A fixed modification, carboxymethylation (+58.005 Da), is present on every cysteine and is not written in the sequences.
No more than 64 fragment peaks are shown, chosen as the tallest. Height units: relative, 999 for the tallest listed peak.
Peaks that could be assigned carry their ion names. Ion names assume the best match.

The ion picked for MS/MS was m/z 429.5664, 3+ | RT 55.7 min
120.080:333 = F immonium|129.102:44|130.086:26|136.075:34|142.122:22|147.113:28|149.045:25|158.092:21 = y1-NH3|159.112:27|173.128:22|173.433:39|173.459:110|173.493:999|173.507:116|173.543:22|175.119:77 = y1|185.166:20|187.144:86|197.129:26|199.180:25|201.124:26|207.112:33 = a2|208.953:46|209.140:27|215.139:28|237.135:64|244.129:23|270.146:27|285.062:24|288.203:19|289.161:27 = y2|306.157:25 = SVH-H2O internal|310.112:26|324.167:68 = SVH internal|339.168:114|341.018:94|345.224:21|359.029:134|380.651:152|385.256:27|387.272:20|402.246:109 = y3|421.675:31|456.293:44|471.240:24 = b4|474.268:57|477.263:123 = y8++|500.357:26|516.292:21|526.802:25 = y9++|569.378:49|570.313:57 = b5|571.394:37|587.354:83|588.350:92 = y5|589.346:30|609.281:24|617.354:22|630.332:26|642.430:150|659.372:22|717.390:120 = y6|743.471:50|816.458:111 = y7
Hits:
  FSVHVESVLNR, confident, 99%
Modifications: none | Chemical formula: C57H91N17O17 | Precursor error: -0.4 ppm | Matched intensity: 28% | Backbone bonds with an ion: 8 of 10 | Neutral mass: 1285.677 Da

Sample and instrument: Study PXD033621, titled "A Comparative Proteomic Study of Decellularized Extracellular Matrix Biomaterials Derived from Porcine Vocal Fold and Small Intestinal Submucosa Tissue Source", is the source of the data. The sample analysed here came from Sus scrofa. Experimental condition: material: vocal fold; treatment: decellularized. Proteolytic enzyme: trypsin. Recorded on Orbitrap Fusion.